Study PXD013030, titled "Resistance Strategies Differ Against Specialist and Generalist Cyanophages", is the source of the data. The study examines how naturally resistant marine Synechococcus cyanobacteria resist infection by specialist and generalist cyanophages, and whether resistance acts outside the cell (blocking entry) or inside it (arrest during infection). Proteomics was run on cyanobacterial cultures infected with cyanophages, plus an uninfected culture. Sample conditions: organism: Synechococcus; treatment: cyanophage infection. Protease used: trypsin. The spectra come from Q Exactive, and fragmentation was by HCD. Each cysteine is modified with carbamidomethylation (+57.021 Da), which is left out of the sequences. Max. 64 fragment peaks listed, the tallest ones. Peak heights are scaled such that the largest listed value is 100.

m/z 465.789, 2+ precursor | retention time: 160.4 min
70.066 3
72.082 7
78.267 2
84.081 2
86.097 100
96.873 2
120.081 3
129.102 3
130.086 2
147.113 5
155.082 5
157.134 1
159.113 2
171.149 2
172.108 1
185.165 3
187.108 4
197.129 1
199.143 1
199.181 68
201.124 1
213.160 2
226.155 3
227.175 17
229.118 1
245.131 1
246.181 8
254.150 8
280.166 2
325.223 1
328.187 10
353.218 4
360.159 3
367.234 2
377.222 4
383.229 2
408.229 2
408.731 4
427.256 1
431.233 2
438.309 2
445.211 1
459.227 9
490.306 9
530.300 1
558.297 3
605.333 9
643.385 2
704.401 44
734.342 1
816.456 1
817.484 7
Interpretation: LIVDLMVK (very high)
Molecular formula: C43H79N9O11S; Bond coverage: 7 of 7; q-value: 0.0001; Residues the ladder does not order: none
Ions assigned: 147.113 is y1 | 246.181 is y2 | 377.222 is y3 | 490.306 is y4 | 605.333 is y5 | 704.401 is y6 | 817.484 is y7 | 227.175 is b2 | 129.102 is y1-18 | 130.086 is y1-17 | 199.181 is a2 | 185.165 is int IV-28 | 201.124 is int DL-28 | 213.160 is int IV | 229.118 is int DL | 245.131 is int LM | 328.187 is int IVD | 360.159 is int DLM | 459.227 is int VDLM | 72.082 is imm. V | 84.081 is imm. K-17 | 86.097 is imm. L/I